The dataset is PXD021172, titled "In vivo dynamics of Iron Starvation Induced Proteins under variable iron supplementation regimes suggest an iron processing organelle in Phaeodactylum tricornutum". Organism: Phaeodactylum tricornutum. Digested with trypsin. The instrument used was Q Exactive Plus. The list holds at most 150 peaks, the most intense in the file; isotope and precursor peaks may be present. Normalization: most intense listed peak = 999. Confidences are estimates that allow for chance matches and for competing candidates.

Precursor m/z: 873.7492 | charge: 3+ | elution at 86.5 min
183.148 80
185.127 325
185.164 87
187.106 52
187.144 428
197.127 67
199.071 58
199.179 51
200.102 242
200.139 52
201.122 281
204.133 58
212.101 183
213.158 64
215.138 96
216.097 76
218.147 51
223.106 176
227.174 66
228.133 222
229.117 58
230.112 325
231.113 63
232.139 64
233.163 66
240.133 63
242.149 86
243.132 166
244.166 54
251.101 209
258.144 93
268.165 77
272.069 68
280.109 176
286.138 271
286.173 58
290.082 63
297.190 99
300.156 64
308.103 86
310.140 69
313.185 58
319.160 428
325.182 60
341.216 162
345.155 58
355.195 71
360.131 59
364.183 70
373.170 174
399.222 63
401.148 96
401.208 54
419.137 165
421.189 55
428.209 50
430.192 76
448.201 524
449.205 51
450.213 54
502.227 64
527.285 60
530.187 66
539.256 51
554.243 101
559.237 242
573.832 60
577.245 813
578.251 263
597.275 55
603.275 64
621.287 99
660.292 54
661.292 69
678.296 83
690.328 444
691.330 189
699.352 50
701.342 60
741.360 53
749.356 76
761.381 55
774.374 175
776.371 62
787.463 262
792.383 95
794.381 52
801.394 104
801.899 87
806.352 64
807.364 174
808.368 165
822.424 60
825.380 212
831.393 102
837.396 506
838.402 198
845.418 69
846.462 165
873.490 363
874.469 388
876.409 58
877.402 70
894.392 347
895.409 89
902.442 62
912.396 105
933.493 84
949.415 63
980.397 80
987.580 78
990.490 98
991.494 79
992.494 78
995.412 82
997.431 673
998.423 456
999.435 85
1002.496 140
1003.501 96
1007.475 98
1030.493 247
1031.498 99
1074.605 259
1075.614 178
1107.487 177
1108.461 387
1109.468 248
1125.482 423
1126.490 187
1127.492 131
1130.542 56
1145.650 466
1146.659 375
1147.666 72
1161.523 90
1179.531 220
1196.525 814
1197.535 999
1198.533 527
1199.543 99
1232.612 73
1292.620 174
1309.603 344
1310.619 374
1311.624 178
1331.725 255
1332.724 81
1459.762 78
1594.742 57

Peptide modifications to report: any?
Yes. What should be reported: oxidation on M5 and carbamidomethylation on C17.

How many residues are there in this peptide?
24 residues in total.

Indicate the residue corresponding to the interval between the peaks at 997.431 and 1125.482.
For a gap of 128.051, the match is glutamine (Q), with residue mass 128.059.

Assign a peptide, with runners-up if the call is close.
ALTSM[+15.9949]TGFSLGDILAQC[+57.0215]FIEEGDK
Conf.: 0.99
Not ruled out: none in contention

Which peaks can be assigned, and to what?
185.127 b2, 187.144 int. LT-28, 197.127 int. LT-18, 199.179 int. IL-28, 200.102 int. AQ, 201.122 int. SL, 215.138 int. LT, 227.174 int. IL, 229.117 int. DI, 240.133 int. SLG-18, 243.132 int. IE, 258.144 int. SLG, 268.165 b3-18, 280.109 int. C[+57.0215]F-28, 286.138 int. LGD, 286.173 b3, 308.103 int. C[+57.0215]F, 313.185 int. LAQ, 319.160 y3, 355.195 b4-18, 360.131 int. AQC[+57.0215], 373.170 int. SLGD, 399.222 int. LGDI, 421.189 int. C[+57.0215]FI, 430.192 y4-18, 448.201 y4, 449.205 int. LTSM[+15.9949], 502.227 b5-18, 554.243 y9-18(2+), 559.237 y5-18, 577.245 y5, 578.251 y5 13C, 603.275 b6-18, 621.287 b6, 660.292 b7-18, 690.328 y6, 691.330 y6 13C, 761.381 b8-64, 807.364 b8-18, 808.368 b8-18 13C, 825.380 b8, 837.396 y7, 838.402 y7 13C, 894.392 b9-18, 980.397 y8-17, 997.431 y8, 1007.475 b10-18, 1108.461 y9-17, 1109.468 y9-17 13C, 1125.482 y9, 1126.490 y9 13C, 1127.492 y9 13C2, 1179.531 b12-18, 1196.525 y10, 1197.535 b12, 1198.533 b12 13C, 1199.543 b12 13C2, 1292.620 b13-18, 1309.603 y11, 1310.619 b13, 1311.624 b13 13C, 1594.742 y14